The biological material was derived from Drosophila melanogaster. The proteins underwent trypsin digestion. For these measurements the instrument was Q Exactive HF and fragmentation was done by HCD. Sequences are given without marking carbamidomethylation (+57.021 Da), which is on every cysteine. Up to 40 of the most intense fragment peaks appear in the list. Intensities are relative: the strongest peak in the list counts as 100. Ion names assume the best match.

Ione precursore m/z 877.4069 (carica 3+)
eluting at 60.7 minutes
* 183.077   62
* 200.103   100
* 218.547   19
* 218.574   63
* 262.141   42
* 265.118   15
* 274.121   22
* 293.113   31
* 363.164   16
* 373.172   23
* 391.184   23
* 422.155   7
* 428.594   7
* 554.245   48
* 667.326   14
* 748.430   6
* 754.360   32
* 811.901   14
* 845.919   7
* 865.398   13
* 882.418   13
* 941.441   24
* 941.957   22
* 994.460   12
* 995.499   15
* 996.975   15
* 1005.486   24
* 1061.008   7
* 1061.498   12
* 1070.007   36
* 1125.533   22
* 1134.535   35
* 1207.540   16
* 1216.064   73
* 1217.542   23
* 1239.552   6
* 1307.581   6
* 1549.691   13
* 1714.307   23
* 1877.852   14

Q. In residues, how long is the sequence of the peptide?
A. 21 amino acid residues.

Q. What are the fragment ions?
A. 262.141 (y2) | 391.184 (y3) | 554.245 (y4) | 667.326 (y5) | 754.360 (y6) | 882.418 (y7) | 995.499 (y8) | 1239.552 (y10) | 811.901 (y13^2) | 941.441 (y15^2) | 1005.486 (y16^2) | 1070.007 (y17^2) | 1134.535 (y18^2) | 1216.064 (y19^2) | 200.103 (b2) | 363.164 (b3) | 373.172 (y3-H2O) | 865.398 (y7-NH3) | 996.975 (y16-NH3^2) | 1061.008 (y17-H2O^2) | 1061.498 (y17-NH3^2) | 1125.533 (y18-H2O^2) | 1207.540 (y19-NH3^2) | 183.077 (b2-NH3) | 1217.542 (b10-H2O) | 265.118 (internal-YE-CO) | 293.113 (internal-YE) | 422.155 (internal-YEE)

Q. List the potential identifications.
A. AQYEEQMQINRDEIQSLYEDK
How sure: confident, 99%

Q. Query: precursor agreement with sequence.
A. Referenced to the computed m/z of 877.4061, the error is +0.9 ppm.

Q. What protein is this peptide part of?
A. Lamin Dm0 (Lam, P08928), residues 273 to 293.